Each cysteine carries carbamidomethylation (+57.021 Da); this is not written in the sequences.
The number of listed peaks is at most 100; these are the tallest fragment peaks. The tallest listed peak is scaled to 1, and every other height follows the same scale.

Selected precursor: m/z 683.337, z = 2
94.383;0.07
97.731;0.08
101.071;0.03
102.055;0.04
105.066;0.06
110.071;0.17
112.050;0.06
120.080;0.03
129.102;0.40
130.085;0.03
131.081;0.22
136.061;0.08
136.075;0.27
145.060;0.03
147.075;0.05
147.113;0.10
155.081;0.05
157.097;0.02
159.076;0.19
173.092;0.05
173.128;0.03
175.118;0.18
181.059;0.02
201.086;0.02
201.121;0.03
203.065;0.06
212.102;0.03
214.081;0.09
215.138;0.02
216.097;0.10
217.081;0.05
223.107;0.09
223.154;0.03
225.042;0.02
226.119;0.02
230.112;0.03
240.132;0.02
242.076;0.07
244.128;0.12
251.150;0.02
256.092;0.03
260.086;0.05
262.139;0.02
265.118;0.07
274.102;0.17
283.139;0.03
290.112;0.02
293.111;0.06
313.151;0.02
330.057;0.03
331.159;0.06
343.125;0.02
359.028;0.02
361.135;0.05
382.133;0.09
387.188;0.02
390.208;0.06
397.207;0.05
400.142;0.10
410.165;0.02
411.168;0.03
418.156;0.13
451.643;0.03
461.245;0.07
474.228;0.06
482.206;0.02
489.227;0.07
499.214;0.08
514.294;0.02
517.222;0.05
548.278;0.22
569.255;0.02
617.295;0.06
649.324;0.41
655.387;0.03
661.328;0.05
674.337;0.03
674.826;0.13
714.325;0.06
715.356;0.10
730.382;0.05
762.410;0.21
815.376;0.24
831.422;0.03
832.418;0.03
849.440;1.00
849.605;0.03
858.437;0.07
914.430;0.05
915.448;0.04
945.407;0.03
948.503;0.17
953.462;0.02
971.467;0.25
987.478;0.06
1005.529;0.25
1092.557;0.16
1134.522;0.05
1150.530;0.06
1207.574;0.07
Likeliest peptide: SADSGVSLTSASQR - 99%
PTMs: none
Chemical formula: C53H92N18O24
Theoretical neutral mass: 1364.6532 Da
Share of listed intensity explained: 57%
Bond coverage: 11 of 13
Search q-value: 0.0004
From protein: MAP kinase-activating death domain protein (Madd, Q80U28)
Specificity: one end was not made by the enzyme
Peak annotations: 175.118 is y1 +R, 390.208 is y3 +SQ, 461.245 is y4 +A, 548.278 is y5 +S, 649.324 is y6 +T, 762.410 is y7 +L, 849.440 is y8 +S, 948.503 is y9 +V, 1005.529 is y10 +G, 1092.557 is y11 +S, 159.076 is b2 +SA, 274.102 is b3 +D, 361.135 is b4 +S, 418.156 is b5 +G, 517.222 is b6 +V, 831.422 is y8-18, 832.418 is y8-17, 256.092 is b3-18, 343.125 is b4-18, 400.142 is b5-18, 499.214 is b6-18, 131.081 is a2, 489.227 is a6, 129.102 is int GV-28, 145.060 is int SG, 157.097 is int GV, 173.128 is int SL-28, 201.121 is int SL, 203.065 is int DS, 215.138 is int LT, 216.097 is int SQ, 226.119 is int SGV-18, 242.076 is int DSG-18, 244.128 is int SGV, 260.086 is int DSG, 331.159 is int SGVS, 101.071 is imm Q

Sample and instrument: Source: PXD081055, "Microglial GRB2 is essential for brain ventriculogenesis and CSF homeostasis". Organism of origin: Mus musculus. Recorded for this sample: material: whole brain; genotype: microglia-specific Grb2 knockout (Cx3cr1-Cre Grb2 fl/fl); health: hydrocephalus. Protease used: trypsin. How were the spectra acquired? On Q Exactive Plus, using HCD.